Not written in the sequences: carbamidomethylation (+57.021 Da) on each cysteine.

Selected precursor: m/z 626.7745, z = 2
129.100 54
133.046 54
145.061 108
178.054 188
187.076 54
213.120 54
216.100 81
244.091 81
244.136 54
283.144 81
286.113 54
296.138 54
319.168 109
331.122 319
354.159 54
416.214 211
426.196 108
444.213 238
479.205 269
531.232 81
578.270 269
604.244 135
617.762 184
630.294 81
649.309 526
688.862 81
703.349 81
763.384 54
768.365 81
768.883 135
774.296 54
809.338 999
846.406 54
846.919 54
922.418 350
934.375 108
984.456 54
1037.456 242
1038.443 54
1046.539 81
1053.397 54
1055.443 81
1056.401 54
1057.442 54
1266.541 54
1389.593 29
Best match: SGADLCAVCGSR, 0.99
Modified residues: only the fixed ones | Precursor mass error: +0.7 ppm | Bond coverage: 8 of 11 | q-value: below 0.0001 | Protein match: Transcription factor A, mitochondrial (TFAM, Q5D144) | Residues: 17-28 | Species: Sus scrofa | Neutral mass: 1251.534 Da
Fragment assignments: b2+ at 145.06, b3+ at 216.10, int. GAD at 244.09, y2-H2O+ at 244.14, y3+ at 319.17, b4+ at 331.12, a5+ at 416.21, b5-H2O+ at 426.20, b5+ at 444.21, y4+ at 479.21, y5+ at 578.27, b6+ at 604.24, prec-H2O++ at 617.76, y6+ at 649.31, y7+ at 809.34, y8+ at 922.42, b9+ at 934.38, y9+ at 1037.46

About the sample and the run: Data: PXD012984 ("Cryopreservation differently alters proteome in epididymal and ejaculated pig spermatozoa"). Sample origin: Sus scrofa domesticus. Experimental condition: material: spermatozoa. enzyme=trypsin. Data acquired on TripleTOF 5600.